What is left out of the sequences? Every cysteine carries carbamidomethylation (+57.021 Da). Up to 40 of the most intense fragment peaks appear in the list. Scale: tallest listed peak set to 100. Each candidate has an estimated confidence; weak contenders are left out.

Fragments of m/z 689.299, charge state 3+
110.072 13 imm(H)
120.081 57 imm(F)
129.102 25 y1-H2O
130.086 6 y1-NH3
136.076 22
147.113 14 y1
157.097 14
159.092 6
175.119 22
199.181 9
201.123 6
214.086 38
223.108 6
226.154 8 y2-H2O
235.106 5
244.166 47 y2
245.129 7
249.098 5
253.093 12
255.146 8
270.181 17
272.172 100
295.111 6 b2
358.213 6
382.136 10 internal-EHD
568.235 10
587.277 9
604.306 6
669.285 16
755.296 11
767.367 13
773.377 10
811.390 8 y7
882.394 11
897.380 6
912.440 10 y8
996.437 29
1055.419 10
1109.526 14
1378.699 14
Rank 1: FM(ox)NCDELDITSVEHDPK (prob. 0.90)
Molecular formula: C86H132N22O33S2
Bonds covered: 5 of 16
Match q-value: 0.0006
Residues the ladder does not order: F1-M2, N3-I9, S11-D15

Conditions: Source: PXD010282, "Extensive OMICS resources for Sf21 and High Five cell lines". The study's record names Spodoptera frugiperda and Trichoplusia ni. Experimental condition: strain: Sf21; material: cells; extract: tryptic peptides, high pH reversed-phase prefractionated; method: MaxQuant Andromeda peak list, HCD FTMS. Proteolysis: trypsin. These are deconvoluted peaks, so an ion of higher charge, the precursor included, can appear at its 1+ m/z.